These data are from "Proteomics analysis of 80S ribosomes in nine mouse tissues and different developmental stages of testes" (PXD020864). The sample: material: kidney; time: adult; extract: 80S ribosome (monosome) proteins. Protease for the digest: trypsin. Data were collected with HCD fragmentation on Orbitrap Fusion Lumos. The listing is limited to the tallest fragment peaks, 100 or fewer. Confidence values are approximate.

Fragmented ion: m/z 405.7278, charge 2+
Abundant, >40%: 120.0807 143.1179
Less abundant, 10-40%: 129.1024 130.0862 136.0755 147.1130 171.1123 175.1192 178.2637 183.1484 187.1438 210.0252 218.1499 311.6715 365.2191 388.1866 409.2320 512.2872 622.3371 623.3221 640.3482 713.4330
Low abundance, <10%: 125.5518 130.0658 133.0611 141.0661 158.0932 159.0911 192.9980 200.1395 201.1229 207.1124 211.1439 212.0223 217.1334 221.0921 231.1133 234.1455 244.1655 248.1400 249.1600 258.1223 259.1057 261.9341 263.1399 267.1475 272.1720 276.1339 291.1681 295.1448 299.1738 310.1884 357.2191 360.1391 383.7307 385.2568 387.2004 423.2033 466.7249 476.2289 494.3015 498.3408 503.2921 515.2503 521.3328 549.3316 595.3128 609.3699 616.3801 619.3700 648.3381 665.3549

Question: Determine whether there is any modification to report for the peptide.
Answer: No, nothing to report.

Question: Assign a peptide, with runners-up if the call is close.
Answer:
- GLQFFAK - 0.98

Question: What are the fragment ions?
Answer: y1 (147.1130); y2 (218.1499); y3 (365.2191); y4 (512.2872); y5 (640.3482); b2 (171.1123); b3 (299.1738); y1-H2O (129.1024); y1-NH3 (130.0862); y2-H2O (200.1395); y2-NH3 (201.1229); y5-NH3 (623.3221); a2 (143.1179); int. QF-CO (248.1400); int. FF-CO (267.1475); int. QF (276.1339); int. FF (295.1448); int. QFF (423.2033); Imm-F (120.0807)

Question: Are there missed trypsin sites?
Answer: Missed sites: 0.